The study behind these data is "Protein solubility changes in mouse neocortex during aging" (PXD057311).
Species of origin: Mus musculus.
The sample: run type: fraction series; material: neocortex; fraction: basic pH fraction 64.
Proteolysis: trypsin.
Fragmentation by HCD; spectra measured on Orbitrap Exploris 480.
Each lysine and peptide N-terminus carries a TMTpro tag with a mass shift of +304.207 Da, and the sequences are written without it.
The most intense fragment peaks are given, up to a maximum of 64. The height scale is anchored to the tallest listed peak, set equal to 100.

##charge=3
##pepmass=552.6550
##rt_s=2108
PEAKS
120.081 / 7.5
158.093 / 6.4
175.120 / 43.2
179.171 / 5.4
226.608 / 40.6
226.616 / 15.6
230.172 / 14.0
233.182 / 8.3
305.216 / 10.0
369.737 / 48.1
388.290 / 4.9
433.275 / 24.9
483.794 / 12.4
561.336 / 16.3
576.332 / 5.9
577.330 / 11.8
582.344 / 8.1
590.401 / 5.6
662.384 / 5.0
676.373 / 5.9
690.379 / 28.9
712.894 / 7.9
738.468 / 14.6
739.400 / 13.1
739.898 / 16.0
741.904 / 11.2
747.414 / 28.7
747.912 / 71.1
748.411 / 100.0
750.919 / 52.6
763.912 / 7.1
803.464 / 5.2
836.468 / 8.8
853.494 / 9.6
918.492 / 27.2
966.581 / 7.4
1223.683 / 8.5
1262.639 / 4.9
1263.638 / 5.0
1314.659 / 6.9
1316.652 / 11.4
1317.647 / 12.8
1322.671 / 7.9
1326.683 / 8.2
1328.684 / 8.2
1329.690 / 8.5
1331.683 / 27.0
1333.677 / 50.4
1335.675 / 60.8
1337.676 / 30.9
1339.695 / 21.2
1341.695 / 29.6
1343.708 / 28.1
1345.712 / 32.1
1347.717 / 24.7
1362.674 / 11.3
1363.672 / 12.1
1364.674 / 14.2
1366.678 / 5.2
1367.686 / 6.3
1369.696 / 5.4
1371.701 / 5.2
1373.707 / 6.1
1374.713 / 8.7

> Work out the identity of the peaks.
175.120  y1+ +R
738.468  y3+ +MK
369.737  y3++
853.494  y4+ +D
966.581  y5+ +I
483.794  y5++
1223.683  y7+ +QE
433.275  b1+ +Q
561.336  b2+ +Q
690.379  b3+ +E
803.464  b4+ +I
918.492  b5+ +D
158.093  y1-NH3+
590.401  y2-NH3+
836.468  y4-NH3+
662.384  a3+
305.216  whole tag

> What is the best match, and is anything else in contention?
QQEIDMKR
Match probability: 99%
Other possibilities: none in contention

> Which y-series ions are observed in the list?
y1, y3, y4, y5 and y7.

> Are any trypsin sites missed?
Count: 1. Location: after K7.

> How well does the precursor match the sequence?
Calculated m/z: 552.6513; error: +6.6 ppm.

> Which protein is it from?
Unconventional myosin-VI (Myo6, Q64331), residues 1136 to 1143.